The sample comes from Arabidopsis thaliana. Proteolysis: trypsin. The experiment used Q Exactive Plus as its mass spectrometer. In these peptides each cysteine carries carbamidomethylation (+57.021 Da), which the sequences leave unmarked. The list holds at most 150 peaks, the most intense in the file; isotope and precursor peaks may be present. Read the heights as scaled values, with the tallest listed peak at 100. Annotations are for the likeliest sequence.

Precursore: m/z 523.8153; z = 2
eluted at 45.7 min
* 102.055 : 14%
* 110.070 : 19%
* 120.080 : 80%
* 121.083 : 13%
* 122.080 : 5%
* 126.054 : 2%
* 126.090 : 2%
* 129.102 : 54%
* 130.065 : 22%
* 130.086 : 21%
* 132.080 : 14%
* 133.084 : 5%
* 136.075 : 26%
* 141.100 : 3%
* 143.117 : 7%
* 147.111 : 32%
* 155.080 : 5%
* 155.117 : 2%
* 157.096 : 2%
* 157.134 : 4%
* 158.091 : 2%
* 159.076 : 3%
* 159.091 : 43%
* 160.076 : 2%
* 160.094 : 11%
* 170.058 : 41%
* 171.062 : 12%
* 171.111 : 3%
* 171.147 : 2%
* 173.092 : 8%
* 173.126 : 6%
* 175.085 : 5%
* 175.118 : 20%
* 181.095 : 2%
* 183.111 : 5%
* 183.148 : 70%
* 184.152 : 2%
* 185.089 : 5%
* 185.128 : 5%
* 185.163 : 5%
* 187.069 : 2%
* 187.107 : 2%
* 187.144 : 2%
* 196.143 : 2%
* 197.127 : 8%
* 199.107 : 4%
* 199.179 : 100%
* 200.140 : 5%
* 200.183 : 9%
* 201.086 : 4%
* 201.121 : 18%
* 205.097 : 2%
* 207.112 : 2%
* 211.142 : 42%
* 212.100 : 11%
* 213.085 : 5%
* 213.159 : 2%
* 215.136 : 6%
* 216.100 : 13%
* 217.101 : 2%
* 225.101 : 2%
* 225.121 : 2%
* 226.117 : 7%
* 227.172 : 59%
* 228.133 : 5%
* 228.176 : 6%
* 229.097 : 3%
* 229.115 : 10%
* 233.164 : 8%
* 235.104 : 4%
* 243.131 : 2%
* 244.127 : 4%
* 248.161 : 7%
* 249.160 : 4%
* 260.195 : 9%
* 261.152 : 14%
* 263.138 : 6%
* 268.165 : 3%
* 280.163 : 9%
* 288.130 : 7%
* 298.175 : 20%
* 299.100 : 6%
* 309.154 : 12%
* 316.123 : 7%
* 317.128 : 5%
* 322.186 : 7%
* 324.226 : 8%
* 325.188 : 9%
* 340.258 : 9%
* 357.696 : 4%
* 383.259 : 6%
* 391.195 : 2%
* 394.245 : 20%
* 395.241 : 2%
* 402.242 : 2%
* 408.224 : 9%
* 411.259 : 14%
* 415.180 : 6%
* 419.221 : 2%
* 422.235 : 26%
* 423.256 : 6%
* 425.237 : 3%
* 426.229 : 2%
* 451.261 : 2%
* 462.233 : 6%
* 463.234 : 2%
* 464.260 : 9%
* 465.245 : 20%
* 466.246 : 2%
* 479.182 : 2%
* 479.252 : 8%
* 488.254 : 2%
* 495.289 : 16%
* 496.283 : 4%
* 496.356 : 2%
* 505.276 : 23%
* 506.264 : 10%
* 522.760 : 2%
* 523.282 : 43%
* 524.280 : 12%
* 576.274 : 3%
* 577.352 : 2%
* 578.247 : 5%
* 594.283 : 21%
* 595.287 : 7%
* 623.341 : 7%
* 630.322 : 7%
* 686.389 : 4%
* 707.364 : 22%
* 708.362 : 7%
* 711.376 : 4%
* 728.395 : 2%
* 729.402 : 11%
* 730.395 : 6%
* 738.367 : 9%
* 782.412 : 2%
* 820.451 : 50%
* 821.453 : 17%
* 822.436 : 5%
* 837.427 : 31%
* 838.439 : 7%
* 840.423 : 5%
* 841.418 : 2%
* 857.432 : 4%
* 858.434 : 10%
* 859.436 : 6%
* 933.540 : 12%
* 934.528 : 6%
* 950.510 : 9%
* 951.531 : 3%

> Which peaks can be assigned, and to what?
147.111: y1 | 261.152: y2 | 408.224: y3 | 465.245: y4 | 594.283: y5 | 707.364: y6 | 820.451: y7 | 933.540: y8 | 227.172: b2 | 340.258: b3 | 129.102: y1-H2O | 130.086: y1-NH3 | 244.127: y2-NH3 | 391.195: y3-NH3 | 576.274: y5-H2O | 199.179: a2 | 102.055: Imm-E | 120.080: Imm-F | 121.083: Imm-F isotope | 200.183: a2 isotope | 228.176: b2 isotope | 466.246: y4 isotope | 595.287: y5 isotope | 708.362: y6 isotope | 821.453: y7 isotope

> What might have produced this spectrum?
ILLLEGFNK, probability 0.99

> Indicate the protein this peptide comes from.
Peptidyl-tRNA hydrolase, chloroplastic (At1g18440, Q8GW64), residues 265 to 273 (shared; other genes: 3).

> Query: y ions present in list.
y1, y2, y3, y4, y5, y6, y7 and y8.

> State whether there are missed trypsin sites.
No missed cleavages.